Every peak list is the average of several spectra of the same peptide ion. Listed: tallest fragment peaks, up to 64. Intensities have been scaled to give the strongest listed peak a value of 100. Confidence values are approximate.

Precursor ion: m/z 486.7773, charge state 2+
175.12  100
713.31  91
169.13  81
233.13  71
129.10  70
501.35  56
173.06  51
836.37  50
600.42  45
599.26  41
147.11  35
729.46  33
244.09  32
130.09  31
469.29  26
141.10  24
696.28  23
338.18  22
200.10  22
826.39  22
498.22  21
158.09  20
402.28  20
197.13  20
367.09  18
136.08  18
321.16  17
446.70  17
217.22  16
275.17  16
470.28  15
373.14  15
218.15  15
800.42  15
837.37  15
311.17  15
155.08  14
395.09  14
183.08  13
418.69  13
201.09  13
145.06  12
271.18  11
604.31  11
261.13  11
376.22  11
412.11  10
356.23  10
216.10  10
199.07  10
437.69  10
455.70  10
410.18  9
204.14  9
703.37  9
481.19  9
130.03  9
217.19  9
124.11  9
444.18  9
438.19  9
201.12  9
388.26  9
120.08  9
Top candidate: DGAEVVVKR
ID confidence: very high, 99%
Other possibilities: none close
Theoretical neutral mass: 971.5400 Da; Share of listed intensity explained: 27%; Cleavages seen: 6 of 8; Protein: NAD(P)H dehydrogenase (quinone) (wrbA, P0A8G6); Stretches of unproven order: D1-G2, V7-K8
Assigned peaks: 175.12 -> y1 +R | 402.28 -> y3 +VK | 501.35 -> y4 +V | 600.42 -> y5 +V | 729.46 -> y6 +E | 173.06 -> b2 +DG | 244.09 -> b3 +A | 373.14 -> b4 +E | 158.09 -> y1-NH3 | 356.23 -> y6-H2O 2+ | 145.06 -> a2 | 216.10 -> a3

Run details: The material is from Escherichia coli. Note that fragmentation was by HCD.